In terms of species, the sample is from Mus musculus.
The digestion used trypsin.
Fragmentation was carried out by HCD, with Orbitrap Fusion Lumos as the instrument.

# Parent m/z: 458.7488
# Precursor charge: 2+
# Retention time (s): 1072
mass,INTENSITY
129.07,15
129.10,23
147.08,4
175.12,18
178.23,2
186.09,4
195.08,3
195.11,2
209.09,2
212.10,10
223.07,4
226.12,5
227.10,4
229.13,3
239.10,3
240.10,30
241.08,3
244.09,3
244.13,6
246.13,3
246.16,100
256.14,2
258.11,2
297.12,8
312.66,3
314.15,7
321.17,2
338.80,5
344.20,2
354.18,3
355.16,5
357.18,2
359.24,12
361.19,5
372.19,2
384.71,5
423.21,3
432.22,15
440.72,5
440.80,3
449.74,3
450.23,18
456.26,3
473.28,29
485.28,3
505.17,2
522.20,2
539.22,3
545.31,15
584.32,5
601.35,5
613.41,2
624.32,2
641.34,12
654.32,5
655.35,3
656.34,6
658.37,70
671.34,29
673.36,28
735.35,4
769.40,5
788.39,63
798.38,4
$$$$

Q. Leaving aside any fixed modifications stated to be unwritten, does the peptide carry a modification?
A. No, nothing to report.

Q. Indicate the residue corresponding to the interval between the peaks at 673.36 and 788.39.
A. That is a gap of 115.03, so it matches aspartate (D) (residue mass 115.03).

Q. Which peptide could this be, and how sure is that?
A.
1. KDQLADAR | 99%

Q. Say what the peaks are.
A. y1 (175.12), y2 (246.16), y3 (361.19), y4 (432.22), y5 (545.31), y6 (673.36), y7 (788.39), b2 (244.13), b3 (372.19), b4 (485.28), b6 (671.34), y2-NH3 (229.13), y6-H2O (655.35), y6-NH3 (656.34), b2-H2O (226.12), b2-NH3 (227.10), b3-H2O (354.18), b3-NH3 (355.16), b6-NH3 (654.32), a3 (344.20), parent-H2O²⁺ (449.74), parent-NH3²⁺ (450.23), DQ internal (244.09)
Further peaks fit a co-eluting peptide: EQGQNLAR, charge 2, m/z 458.24; its peaks: b2 (258.11), y3 (359.24), y4 (473.28), y5 (601.35), y6 (658.37)